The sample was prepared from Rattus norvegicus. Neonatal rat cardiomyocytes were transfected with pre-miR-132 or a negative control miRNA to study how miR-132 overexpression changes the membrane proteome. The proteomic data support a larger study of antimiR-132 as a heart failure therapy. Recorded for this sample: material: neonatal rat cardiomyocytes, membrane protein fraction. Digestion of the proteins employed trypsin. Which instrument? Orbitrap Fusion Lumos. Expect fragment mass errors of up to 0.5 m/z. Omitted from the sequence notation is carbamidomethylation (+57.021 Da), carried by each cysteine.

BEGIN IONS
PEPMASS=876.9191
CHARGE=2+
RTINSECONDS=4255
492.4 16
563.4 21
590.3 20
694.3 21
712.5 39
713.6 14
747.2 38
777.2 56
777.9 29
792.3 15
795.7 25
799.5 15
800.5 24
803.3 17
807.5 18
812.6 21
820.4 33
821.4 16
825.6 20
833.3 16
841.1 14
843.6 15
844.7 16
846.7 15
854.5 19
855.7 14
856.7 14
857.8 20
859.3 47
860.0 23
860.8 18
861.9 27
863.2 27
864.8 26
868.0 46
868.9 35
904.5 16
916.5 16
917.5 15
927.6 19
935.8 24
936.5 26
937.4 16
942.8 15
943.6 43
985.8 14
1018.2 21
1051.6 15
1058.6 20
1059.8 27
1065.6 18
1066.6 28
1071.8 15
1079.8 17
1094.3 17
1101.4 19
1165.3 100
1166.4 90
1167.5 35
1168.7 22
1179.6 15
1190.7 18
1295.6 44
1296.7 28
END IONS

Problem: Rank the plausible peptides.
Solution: LSEKETEELMAWMR
How sure: high, 99%

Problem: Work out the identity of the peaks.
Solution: 492.4 (y3), 563.4 (y4), 694.3 (y5), 712.5 (y11 2+), 777.2 (y12 2+), 800.5 (b7-NH3), 807.5 (y6), 820.4 (y13 2+), 868.0 (prec-H2O 2+), 936.5 (y7), 937.4 (y7 13C), 1065.6 (y8), 1190.7 (b10), 1295.6 (y10), 1296.7 (y10 13C)